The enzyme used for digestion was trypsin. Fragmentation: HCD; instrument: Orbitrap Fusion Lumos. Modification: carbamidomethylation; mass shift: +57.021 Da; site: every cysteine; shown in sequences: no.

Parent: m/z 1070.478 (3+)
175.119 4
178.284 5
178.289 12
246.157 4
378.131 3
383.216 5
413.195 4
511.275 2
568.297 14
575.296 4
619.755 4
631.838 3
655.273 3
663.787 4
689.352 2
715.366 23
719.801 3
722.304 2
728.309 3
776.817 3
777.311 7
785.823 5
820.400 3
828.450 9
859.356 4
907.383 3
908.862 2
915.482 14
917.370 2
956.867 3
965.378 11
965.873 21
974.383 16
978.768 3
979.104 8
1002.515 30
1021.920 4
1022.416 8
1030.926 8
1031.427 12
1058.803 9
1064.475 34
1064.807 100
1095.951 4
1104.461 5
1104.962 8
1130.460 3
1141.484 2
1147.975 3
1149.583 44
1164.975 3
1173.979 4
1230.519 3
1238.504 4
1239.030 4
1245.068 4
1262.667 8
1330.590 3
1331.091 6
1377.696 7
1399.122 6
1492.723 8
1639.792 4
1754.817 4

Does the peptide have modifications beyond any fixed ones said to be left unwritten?
No reportable modification.

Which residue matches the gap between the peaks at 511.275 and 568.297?
The gap comes to 57.022. The residue that fits is glycine (G), residue mass 57.021.

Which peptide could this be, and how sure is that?
QFHHGDGQSFNAEDFDDIFSSIFGQHAR (firm, 98%)

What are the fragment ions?
175.119 y1, 246.157 y2, 378.131 DFD internal, 383.216 y3, 413.195 b3, 511.275 y4, 568.297 y5, 575.296 y10 2+, 619.755 b11-NH3 2+, 631.838 y11 2+, 655.273 b12-NH3 2+, 663.787 b12 2+, 689.352 y12 2+, 715.366 y6, 719.801 b13-NH3 2+, 722.304 b6, 728.309 b13 2+, 776.817 b14-H2O 2+, 777.311 b14-NH3 2+, 785.823 b14 2+, 820.400 y14 2+, 828.450 y7, 859.356 b15 2+, 907.383 b8, 915.482 y8, 965.378 b17-H2O 2+, 965.873 b17-NH3 2+, 974.383 b17 2+, 978.768 y26 3+, 979.104 y26 3+ 13C, 1002.515 y9, 1021.920 b18-H2O 2+, 1022.416 b18-NH3 2+, 1030.926 b18 2+, 1031.427 b18 2+ 13C, 1064.475 p-H2O 3+, 1064.807 p-NH3 3+, 1095.951 b19-NH3 2+, 1104.461 b19 2+, 1104.962 b19 2+ 13C, 1141.484 b10, 1147.975 b20 2+, 1149.583 y10, 1238.504 b11-NH3, 1239.030 b22-H2O 2+, 1262.667 y11, 1330.590 y24 2+, 1331.091 y24 2+ 13C, 1377.696 y12, 1399.122 y25 2+, 1492.723 y13, 1639.792 y14, 1754.817 y15